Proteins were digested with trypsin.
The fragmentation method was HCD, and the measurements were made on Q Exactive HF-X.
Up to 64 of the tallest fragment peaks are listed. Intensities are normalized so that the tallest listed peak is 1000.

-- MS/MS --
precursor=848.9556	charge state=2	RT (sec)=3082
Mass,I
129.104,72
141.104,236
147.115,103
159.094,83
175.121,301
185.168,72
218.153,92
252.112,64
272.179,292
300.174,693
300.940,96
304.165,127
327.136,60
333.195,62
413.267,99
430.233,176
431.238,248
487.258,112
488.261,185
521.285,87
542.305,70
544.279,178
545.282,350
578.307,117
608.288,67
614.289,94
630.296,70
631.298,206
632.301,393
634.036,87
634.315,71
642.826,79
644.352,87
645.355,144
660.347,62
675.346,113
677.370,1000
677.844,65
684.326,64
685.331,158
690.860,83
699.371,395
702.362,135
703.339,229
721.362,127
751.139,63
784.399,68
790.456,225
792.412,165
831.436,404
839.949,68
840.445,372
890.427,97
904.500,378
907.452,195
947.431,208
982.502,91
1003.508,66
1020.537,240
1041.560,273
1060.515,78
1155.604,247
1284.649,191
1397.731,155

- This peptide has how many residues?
  A total of 13 residues.

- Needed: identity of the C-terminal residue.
  It is arginine (R).

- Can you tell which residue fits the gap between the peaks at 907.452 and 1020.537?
  gap=113.085; residue=leucine or isoleucine (L/I); residue mass=113.084

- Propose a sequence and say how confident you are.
  LWLENHNIPYIER
Posterior probability: 99%
Could also be: none

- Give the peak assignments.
  y1 (175.121), y2 (304.165), y5 (677.370), y6 (790.456), y7 (904.500), y8 (1041.560), y8^2 (521.285), y9 (1155.604), y9^2 (578.307), y10 (1284.649), y10^2 (642.826), y11 (1397.731), y11^2 (699.371), y12^2 (792.412), b2 (300.174), b4 (542.305), b7 (907.452), b8 (1020.537), y5-NH3 (660.347), y10-NH3^2 (634.315), y11-NH3^2 (690.860), b7-NH3 (890.427), b8-NH3 (1003.508), a2 (272.179), p-H2O^2 (839.949), p-NH3^2 (840.445), NH internal (252.112), W immonium (159.094)

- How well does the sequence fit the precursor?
  Theoretical m/z = 848.9439, thus error = +13.8 ppm.

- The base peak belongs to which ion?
  m/z 677.370 is assigned as y5, that is, the last 5 residues (PYIER), charge 1+.